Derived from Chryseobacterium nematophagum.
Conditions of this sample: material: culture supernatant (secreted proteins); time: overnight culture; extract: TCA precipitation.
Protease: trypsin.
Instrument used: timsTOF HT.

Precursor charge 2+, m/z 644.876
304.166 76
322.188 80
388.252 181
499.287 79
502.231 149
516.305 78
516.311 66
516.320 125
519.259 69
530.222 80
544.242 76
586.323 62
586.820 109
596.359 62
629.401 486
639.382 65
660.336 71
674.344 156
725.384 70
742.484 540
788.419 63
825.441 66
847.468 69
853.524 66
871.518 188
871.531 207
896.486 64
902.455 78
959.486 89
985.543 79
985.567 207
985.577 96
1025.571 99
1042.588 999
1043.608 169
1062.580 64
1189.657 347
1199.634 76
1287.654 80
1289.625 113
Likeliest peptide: VFGNELLQGIAK (0.90)
Matched intensity: 62%; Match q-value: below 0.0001; Neutral mass: 1287.737 Da
Peak annotations: 388.252: y4 | 516.311: y5 | 629.401: y6 | 742.484: y7 | 871.531: y8 | 985.567: y9 | 1042.588: y10 | 1189.657: y11 | 304.166: b3 | 660.336: b6 | 499.287: y5-NH3 | 853.524: y8-H2O | 1025.571: y10-NH3 | 586.323: y11-H2O++ | 586.820: y11-NH3++ | 530.222: b5-NH3